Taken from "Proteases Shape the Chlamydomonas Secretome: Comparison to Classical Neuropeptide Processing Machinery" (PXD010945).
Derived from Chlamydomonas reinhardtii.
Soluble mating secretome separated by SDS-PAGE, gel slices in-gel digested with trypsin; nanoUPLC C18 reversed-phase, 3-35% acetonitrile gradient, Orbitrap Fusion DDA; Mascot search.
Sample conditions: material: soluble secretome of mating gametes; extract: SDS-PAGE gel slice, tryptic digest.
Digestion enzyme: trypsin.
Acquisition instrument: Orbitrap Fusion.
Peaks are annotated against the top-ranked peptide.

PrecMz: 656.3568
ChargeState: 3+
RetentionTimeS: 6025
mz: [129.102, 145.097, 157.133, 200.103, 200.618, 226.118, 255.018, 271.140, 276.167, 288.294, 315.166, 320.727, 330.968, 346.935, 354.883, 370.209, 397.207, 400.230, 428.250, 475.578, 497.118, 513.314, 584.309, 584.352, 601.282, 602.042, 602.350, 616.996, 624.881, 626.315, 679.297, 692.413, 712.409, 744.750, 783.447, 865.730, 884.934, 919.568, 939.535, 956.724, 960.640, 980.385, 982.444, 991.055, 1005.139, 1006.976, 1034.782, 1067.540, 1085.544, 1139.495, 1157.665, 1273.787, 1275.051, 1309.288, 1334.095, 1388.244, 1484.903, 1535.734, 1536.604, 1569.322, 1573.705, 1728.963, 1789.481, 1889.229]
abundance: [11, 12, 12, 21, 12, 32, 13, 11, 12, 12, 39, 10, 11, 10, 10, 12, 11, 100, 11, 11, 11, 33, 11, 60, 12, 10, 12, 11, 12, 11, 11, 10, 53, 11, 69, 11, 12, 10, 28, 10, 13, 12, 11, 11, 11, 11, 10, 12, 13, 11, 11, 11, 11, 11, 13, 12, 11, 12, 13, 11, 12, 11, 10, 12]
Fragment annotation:
400.230: y4
200.618: y4(2+)
513.314: y5
584.352: y6
712.409: y7
783.447: y8
939.535: y10
315.166: b4
428.250: b5
1085.544: b12
226.118: b3-18
626.315: b7-18
1067.540: b12-18
145.097: a2
200.103: internal AQ
271.140: internal AQA
370.209: internal VAQA
ID: ATAAISELEAAGVAQALPGAR
Probability: 90%
Other contenders: none close
Chemical formula: C84H143N25O29 | Theoretical neutral mass: 1966.0484 Da | Intensity explained: 50% | Backbone bonds with an ion: 9 of 20 | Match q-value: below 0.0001 | Protein match: SAM domain-containing protein (CHLRE_10g419950v5, A0A2K3D937) | Protein's organism: Chlamydomonas reinhardtii | Precursor neutral mass: 1966.049 Da